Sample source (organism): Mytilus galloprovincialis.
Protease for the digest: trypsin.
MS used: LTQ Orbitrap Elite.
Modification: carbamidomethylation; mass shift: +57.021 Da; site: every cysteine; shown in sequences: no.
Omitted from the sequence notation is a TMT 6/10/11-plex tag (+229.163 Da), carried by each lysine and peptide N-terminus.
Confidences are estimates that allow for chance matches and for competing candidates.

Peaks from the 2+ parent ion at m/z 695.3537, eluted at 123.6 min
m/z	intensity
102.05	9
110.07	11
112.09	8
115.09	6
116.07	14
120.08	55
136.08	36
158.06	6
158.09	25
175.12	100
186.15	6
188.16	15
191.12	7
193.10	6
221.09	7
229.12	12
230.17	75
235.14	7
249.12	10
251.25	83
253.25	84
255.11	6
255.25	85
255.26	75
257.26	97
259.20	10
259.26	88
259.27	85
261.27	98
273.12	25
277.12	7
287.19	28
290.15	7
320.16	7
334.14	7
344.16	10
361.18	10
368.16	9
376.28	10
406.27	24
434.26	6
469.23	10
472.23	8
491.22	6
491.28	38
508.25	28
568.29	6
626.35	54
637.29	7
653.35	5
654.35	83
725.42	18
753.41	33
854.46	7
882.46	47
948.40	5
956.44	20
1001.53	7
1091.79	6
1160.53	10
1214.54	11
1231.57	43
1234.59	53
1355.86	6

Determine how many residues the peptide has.
10 amino acid residues.

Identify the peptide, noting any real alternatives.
{"GFGYVEFADR": "99%"}

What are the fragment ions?
mz,ion
102.05,Imm-E
112.09,Imm-R-NH3
120.08,Imm-F
136.08,Imm-Y
158.09,y1-NH3
175.12,y1
230.17,whole tag
259.20,a1
273.12,y2-NH3
287.19,b1
290.15,y2
320.16,internal GYV
334.14,internal FAD
344.16,y3-NH3
361.18,y3
368.16,internal FGY
406.27,a2
434.26,b2
491.22,y4-NH3
491.28,b3
508.25,y4
626.35,a4
637.29,y5
654.35,b4
725.42,a5
753.41,b5
854.46,a6
882.46,b6
956.44,y8

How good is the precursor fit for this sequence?
From the calculated m/z, 695.3537, an error of +0.1 ppm follows.

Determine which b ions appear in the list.
b1, b2, b3, b4, b5 and b6.

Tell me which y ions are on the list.
y1, y2, y3, y4, y5 and y8.

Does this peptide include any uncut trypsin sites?
No missed sites.